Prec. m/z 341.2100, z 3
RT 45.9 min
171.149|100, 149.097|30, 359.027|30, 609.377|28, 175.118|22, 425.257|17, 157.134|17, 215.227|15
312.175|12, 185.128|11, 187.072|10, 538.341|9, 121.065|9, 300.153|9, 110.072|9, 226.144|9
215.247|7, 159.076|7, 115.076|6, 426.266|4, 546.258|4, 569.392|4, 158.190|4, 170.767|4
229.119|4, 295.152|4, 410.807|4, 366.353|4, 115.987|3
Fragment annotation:
* 175.118 = y1 +R
* 312.175 = y2 +H
* 425.257 = y3 +L
* 538.341 = y4 +L
* 609.377 = y5 +A
* 229.119 = b2 +LD
* 300.153 = b3 +A
* 295.152 = y2-NH3
* 110.072 = H immonium
Possible sequences:
1) LDALALLHR, probability 99%
Calculated monoisotopic mass: 1020.6080 Da | Precursor error: +0.2 ppm | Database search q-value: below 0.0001 | Source protein: Phenolphthiocerol/phthiocerol polyketide synthase subunit B (ppsB, P9WQE5)

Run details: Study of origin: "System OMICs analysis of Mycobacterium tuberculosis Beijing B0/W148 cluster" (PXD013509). In terms of species, the sample is from Mycobacterium tuberculosis. Sample conditions: material: cells; medium: Middlebrook 7H9 with OADC; extract: whole-cell lysate, in-gel trypsin digest. Proteins were cut into peptides with trypsin. Data were collected on Q Exactive.